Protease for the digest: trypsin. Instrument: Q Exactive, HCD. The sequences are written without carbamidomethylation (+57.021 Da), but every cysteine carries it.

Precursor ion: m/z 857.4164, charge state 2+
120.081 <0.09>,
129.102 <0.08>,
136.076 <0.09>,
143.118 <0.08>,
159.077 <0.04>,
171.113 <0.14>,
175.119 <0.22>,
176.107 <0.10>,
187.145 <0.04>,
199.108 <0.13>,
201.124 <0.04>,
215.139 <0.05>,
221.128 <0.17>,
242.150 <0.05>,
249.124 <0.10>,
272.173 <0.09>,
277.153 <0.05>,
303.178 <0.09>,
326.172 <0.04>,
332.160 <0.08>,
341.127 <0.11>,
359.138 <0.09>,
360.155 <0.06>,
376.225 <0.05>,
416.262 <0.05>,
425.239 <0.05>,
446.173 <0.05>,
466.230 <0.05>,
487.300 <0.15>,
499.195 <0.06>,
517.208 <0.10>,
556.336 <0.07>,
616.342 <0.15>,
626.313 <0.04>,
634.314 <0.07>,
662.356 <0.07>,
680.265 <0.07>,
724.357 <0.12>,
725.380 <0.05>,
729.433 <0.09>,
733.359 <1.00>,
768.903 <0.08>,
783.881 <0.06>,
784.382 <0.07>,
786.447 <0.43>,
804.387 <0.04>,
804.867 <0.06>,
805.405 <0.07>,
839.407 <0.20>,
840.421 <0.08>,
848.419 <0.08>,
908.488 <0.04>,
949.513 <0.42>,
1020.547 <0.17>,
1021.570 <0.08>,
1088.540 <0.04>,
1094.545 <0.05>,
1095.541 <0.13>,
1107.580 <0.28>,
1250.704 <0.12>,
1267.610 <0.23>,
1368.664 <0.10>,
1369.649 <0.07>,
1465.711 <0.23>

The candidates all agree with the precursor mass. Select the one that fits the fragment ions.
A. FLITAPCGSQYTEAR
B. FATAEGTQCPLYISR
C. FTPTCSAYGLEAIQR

Candidate C. Matched b and y ions stand at 2 for A, 2 for B and 17 for C.

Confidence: 99%
Assignments: 733.359 [y13^2+] | 786.447 [y7] | 949.513 [y8] | 1107.580 [y10] | 1465.711 [y13] | 1267.610 [y11] | 175.119 [y1] | 1020.547 [y9] | 221.128 [a2] | 616.342 [y5] | 487.300 [y4] | 171.113 [internal-GL] | 199.108 [internal-TP] | 724.357 [y13-H2O^2+] | 341.127 [internal-PTC-H2O] | 249.124 [b2] | 1368.664 [y12] | 517.208 [internal-PTCSA] | 303.178 [y2] | 136.076 [imm Y] | 120.081 [imm F] | 359.138 [internal-PTC] | 729.433 [y6] | 848.419 [prec-H2O^2+] | 143.118 [internal-GL-CO] | 784.382 [y14^2+ M+1] | 634.314 [y11^2+] | 783.881 [y14^2+] | 416.262 [y3] | 242.150 [internal-IQ] | 446.173 [internal-PTCS] | 159.077 [internal-SA]